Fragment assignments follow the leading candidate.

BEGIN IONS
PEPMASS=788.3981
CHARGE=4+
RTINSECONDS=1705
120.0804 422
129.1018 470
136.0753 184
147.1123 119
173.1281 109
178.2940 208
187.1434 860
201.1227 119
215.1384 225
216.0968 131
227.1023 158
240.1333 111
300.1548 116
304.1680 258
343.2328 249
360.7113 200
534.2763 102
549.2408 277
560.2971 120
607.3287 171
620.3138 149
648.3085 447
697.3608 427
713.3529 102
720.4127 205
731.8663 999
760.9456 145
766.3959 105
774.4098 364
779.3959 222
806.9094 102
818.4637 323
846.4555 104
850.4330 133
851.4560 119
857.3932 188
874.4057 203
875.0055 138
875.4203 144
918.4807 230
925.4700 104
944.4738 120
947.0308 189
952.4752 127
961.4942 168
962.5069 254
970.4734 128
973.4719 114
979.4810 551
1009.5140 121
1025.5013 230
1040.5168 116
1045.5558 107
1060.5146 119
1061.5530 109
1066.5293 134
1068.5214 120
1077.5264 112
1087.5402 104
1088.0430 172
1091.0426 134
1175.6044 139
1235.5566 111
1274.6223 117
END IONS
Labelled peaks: 697.3608 y6; 857.3932 y7; 970.4734 y8; 1025.5013 y17(2+); 1274.6223 y22(2+); 979.4810 y26(3+); 215.1384 b2; 875.4203 b9; 961.4942 b18(2+); 1091.0426 b20(2+); 952.4752 y8-H2O; 187.1434 a2; 300.1548 internal-GEL
Proposed peptides:
  TLGSLMGSQLLHMRPGELQMLC(cam)PQEAPR - high
Precursor mass error: +0.8 ppm
Intensity explained: 26%
Backbone bonds with an ion: 8 of 27
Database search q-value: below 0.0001
From protein: Epidermal growth factor receptor kinase substrate 8-like protein 3 (Eps8l3, Q91WL0)
Taxon: Mus musculus
Precursor neutral mass: 3149.563 Da

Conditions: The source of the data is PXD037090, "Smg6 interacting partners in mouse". The sample comes from Mus musculus. Sample details: material: chromatoid body from testis; genotype: Smg6 germ-cell conditional knockout (Ngn3-Cre); extract: DDX4 immunoprecipitation (chromatoid body isolation). The digesting enzyme was trypsin. Tandem mass spectra were obtained on LTQ Orbitrap Elite by means of HCD fragmentation.